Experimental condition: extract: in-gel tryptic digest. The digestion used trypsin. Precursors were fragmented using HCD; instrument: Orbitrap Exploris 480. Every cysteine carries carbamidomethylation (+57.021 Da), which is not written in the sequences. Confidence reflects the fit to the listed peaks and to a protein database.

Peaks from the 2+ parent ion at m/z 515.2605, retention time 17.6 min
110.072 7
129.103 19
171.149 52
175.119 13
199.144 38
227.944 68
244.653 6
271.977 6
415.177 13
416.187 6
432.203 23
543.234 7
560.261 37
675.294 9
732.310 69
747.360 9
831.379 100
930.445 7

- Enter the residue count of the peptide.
  Residue count: 9.

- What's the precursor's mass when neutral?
  (m/z − 1.00728) × 2 = 1028.506 Da.

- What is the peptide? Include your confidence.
  1. VVVGDQPCR [confident]

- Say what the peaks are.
  171.15: a2, 175.12: y1, 199.14: b2, 415.18: y3-NH3, 432.20: y3, 543.23: y4-NH3, 560.26: y4, 675.29: y5, 732.31: y6, 831.38: y7, 930.45: y8